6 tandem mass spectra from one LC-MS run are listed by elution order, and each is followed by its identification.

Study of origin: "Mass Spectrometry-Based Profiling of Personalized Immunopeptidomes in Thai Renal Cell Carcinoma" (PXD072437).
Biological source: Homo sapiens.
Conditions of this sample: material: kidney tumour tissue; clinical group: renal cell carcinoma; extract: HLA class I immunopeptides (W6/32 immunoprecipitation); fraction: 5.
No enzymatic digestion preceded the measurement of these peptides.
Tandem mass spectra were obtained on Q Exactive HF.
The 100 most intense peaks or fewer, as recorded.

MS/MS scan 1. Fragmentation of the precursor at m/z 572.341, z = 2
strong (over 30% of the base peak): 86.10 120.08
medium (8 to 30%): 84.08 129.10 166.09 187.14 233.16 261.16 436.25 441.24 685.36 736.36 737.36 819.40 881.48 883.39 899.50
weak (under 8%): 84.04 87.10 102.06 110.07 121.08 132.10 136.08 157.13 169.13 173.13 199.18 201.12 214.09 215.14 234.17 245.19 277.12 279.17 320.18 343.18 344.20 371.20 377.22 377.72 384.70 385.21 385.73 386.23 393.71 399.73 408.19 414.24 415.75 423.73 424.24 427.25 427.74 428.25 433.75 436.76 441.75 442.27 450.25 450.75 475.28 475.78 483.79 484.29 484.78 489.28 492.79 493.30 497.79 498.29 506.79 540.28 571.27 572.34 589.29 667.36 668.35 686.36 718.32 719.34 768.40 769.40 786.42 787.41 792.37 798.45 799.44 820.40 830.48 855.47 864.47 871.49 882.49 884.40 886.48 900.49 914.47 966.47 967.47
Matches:
1) REKVGDITIL (0.99)
PTMs: none
From protein: Short-chain dehydrogenase/reductase 3 (DHRS3, O75911)
What each peak is:
84.04 immonium E-H2O
84.08 immonium K-NH3
86.10 immonium L/I
87.10 immonium L/I+i
102.06 immonium E
132.10 y1
245.19 y2
343.18 b6^2
385.21 VGDI internal
399.73 b7^2
414.24 b3
441.24 b8-H2O^2
441.75 b8-H2O^2+i
450.25 b8^2
450.75 b8^2+i
497.79 b9-H2O^2
506.79 b9^2
572.34 precursor^2
667.36 b6-H2O
668.35 b6-NH3
685.36 b6
686.36 b6+i
798.45 b7
871.49 a8
881.48 b8-H2O
882.49 b8-H2O+i
899.50 b8
900.49 b8+i

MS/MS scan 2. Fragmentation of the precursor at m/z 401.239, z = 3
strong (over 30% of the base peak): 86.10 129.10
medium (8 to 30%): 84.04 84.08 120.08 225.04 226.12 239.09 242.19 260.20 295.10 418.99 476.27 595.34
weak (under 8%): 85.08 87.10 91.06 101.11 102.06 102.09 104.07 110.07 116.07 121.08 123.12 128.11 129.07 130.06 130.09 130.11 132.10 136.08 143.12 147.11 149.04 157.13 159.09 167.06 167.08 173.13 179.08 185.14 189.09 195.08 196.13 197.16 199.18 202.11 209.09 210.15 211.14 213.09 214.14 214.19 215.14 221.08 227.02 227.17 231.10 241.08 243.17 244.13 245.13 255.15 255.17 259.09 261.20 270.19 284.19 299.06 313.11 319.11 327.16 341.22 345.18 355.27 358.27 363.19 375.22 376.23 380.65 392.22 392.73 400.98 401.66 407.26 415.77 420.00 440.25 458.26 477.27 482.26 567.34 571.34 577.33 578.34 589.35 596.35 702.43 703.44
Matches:
1) EEIKILTDKL (0.99)
PTMs: none
From protein: Tropomyosin alpha-3 chain (TPM3, P06753)
What each peak is:
84.04 immonium E-H2O
84.08 immonium K-NH3
85.08 immonium K-NH3+i
86.10 immonium L/I
87.10 immonium L/I+i
101.11 immonium K
102.06 a1
132.10 y1
231.10 a2
241.08 b2-H2O
242.19 y2-H2O
243.17 y2-NH3
259.09 b2
260.20 y2
261.20 y2+i
327.16 TDK-H2O internal
345.18 TDK internal
355.27 IKI internal
375.22 y3
376.23 y3+i
407.26 y7-NH3^2
415.77 y7^2
458.26 y4-H2O
476.27 y4
477.27 y4+i
482.26 b4-H2O
571.34 y5-H2O
589.35 y5
595.34 b5-H2O
596.35 b5-H2O+i
702.43 y6
703.44 y6+i

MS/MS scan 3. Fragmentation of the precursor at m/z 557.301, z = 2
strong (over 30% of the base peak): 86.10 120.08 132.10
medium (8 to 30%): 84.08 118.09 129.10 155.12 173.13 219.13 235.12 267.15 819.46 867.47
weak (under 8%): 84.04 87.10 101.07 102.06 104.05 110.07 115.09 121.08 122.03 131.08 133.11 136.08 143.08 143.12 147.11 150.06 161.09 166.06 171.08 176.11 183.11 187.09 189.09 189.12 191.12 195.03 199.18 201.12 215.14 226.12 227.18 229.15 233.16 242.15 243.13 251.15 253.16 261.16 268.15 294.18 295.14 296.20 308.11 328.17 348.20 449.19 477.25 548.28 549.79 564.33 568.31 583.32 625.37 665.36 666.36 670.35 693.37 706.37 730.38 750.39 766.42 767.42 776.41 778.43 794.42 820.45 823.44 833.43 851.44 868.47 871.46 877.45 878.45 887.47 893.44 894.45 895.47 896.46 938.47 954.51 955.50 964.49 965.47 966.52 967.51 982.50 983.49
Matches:
1) FFIRETTSL (0.99)
PTMs: none
From protein: C2 domain-containing protein 5 (C2CD5, Q86YS7)
What each peak is:
84.04 immonium E-H2O
86.10 immonium L/I
87.10 immonium L/I+i
102.06 immonium E
120.08 immonium F
121.08 immonium F+i
132.10 y1
133.11 y1+i
161.09 TS-CO internal
171.08 TS-H2O internal
189.09 TS internal
201.12 y2-H2O
219.13 y2
233.16 FI-CO internal
261.16 FI internal
267.15 a2
268.15 a2+i
295.14 b2
564.33 b4
693.37 b5
706.37 y6
766.42 a6
767.42 a6+i
776.41 b6-H2O
794.42 b6
819.46 y7
820.45 y7+i
867.47 a7
868.47 a7+i
877.45 b7-H2O
878.45 b7-H2O+i
895.47 b7
954.51 a8
964.49 b8-H2O
965.47 b8-NH3
966.52 y8
982.50 b8

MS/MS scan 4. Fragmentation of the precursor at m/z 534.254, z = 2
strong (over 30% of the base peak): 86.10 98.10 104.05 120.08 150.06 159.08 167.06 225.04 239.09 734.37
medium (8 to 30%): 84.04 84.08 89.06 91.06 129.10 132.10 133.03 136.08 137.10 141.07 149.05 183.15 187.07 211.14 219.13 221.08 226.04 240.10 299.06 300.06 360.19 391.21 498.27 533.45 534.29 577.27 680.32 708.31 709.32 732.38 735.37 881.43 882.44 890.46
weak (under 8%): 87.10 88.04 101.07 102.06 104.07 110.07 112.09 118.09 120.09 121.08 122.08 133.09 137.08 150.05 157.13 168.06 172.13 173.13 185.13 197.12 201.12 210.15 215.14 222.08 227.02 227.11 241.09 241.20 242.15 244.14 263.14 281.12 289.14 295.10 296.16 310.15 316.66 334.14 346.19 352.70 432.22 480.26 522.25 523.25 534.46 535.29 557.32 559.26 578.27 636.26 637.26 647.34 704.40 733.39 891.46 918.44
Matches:
1) DAFSRMPLM (0.99)
PTMs: none
From protein: Histone-lysine N-methyltransferase 2C (KMT2C, Q8NEZ4)
What each peak is:
86.10 immonium L/I
87.10 immonium L/I+i
88.04 a1
104.05 immonium M
112.09 immonium R-NH3
120.08 immonium F
121.08 immonium F+i
150.06 y1
159.08 a2
183.15 PL-CO internal
187.07 b2
211.14 PL internal
244.14 SR internal
263.14 y2
289.14 b5^2
334.14 b3
360.19 y3
391.21 FSR internal
522.25 FSRM internal
523.25 FSRM internal+i
559.26 b5-H2O
577.27 b5
578.27 b5+i
647.34 y5
680.32 a6
708.31 b6
709.32 b6+i
734.37 y6
735.37 y6+i
881.43 y7
882.44 y7+i

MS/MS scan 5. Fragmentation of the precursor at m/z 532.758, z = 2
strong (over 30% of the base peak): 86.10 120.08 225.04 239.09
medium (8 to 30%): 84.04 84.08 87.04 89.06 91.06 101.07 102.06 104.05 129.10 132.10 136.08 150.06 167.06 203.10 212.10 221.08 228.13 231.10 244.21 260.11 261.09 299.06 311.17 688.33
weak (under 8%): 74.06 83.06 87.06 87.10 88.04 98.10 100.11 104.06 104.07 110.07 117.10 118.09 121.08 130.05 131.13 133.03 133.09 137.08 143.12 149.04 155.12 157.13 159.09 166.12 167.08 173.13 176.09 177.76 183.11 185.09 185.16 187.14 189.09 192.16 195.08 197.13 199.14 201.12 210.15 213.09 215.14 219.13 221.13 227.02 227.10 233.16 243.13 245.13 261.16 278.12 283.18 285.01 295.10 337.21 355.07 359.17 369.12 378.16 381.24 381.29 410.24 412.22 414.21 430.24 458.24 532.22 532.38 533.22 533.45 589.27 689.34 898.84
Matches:
1) TEFPNVVQM (0.99)
PTMs: none
From protein: Rap1 GTPase-activating protein 1 (RAP1GAP, P47736)
What each peak is:
74.06 a1
84.04 immonium E-H2O
87.06 immonium N
101.07 immonium Q
102.06 immonium E
104.05 immonium M
120.08 immonium F
121.08 immonium F+i
150.06 y1
203.10 a2
213.09 b2-H2O
231.10 b2
260.11 y2-H2O
261.09 y2-NH3
278.12 y2
359.17 y3-H2O
378.16 b3
458.24 y4-H2O
589.27 b5
688.33 b6

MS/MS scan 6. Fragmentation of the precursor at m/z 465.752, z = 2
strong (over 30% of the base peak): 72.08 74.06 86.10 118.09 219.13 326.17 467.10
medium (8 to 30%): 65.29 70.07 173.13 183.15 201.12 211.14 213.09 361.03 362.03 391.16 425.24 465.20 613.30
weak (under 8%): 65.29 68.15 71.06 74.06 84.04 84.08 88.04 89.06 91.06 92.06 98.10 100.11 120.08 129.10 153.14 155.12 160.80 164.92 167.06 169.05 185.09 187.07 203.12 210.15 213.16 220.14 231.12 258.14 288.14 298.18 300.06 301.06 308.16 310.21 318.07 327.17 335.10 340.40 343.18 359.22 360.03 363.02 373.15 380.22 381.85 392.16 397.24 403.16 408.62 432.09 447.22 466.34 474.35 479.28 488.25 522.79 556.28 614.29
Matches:
1) DPIVMGVTV (0.99)
PTMs: none
From protein: Eukaryotic translation initiation factor 5B (EIF5B, O60841)
What each peak is:
70.07 immonium P
72.08 immonium V
74.06 immonium T
86.10 immonium L/I
88.04 a1
118.09 y1
183.15 PI-CO internal
185.09 a2
201.12 y2-H2O
203.12 VM-CO internal
211.14 PI internal
213.09 b2
213.16 IV internal
219.13 y2
220.14 y2+i
231.12 VM internal
258.14 GVT internal
288.14 VMG internal
298.18 a3
308.16 b3-H2O
310.21 PIV internal
326.17 b3
327.17 b3+i
397.24 a4
425.24 b4
488.25 y5-H2O
556.28 b5
613.30 b6